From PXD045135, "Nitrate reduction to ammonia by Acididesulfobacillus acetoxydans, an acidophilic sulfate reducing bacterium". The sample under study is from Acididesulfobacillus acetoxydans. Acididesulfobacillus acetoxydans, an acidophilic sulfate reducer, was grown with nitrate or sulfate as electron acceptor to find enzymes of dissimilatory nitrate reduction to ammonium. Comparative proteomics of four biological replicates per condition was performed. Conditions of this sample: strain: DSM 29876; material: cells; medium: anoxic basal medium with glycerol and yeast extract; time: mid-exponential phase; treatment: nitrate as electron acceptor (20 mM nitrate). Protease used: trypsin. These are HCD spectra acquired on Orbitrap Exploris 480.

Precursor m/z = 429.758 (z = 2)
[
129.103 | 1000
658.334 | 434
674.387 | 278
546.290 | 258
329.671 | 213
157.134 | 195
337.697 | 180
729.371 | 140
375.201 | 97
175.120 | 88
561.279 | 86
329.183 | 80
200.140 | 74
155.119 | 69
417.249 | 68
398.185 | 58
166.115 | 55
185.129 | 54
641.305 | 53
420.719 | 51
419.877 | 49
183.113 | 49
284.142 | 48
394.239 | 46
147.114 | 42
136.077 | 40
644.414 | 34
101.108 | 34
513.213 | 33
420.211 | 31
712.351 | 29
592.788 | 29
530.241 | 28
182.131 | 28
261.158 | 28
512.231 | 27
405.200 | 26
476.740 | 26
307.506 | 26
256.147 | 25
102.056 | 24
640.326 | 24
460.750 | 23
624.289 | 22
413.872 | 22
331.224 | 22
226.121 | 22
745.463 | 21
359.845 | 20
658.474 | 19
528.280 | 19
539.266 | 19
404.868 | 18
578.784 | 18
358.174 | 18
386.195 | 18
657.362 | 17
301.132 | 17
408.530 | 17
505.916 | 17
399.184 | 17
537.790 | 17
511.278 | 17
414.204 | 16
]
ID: ALKEIER (0.98)
PTMs: none; Chemical formula: C37H67N11O12; Intensity explained: 29%; Backbone bonds with an ion: 5 of 6; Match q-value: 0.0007; Species: Acididesulfobacillus acetoxydans
Interpreted peaks:
[
129.103 | 1000 = none
658.334 | 434 = none
674.387 | 278 = y5
546.290 | 258 = y4
329.671 | 213 = none
157.134 | 195 = a2
337.697 | 180 = y5^2+
729.371 | 140 = none
375.201 | 97 = none
175.120 | 88 = y1
561.279 | 86 = none
329.183 | 80 = y5-NH3^2+
200.140 | 74 = none
155.119 | 69 = none
417.249 | 68 = y3
398.185 | 58 = none
166.115 | 55 = none
185.129 | 54 = b2
641.305 | 53 = none
420.719 | 51 = none
419.877 | 49 = none
183.113 | 49 = none
284.142 | 48 = none
394.239 | 46 = y6^2+
147.114 | 42 = none
136.077 | 40 = none
644.414 | 34 = none
101.108 | 34 = K immonium
513.213 | 33 = none
420.211 | 31 = none
712.351 | 29 = none
592.788 | 29 = none
530.241 | 28 = none
182.131 | 28 = none
261.158 | 28 = none
512.231 | 27 = none
405.200 | 26 = none
476.740 | 26 = none
307.506 | 26 = none
256.147 | 25 = none
102.056 | 24 = E immonium
640.326 | 24 = none
460.750 | 23 = none
624.289 | 22 = none
413.872 | 22 = none
331.224 | 22 = none
226.121 | 22 = none
745.463 | 21 = none
359.845 | 20 = none
658.474 | 19 = none
528.280 | 19 = y4-H2O
539.266 | 19 = none
404.868 | 18 = none
578.784 | 18 = none
358.174 | 18 = none
386.195 | 18 = none
657.362 | 17 = y5-NH3
301.132 | 17 = none
408.530 | 17 = none
505.916 | 17 = none
399.184 | 17 = none
537.790 | 17 = none
511.278 | 17 = none
414.204 | 16 = none
]
Apparently also in the isolation window: KAPWNNK/2 at m/z 429.24, with y1 at 147.11 | b2 at 200.14 | y2 at 261.16 | y3 at 375.20 | y4 at 561.28 | y5 at 658.33 | y6 at 729.37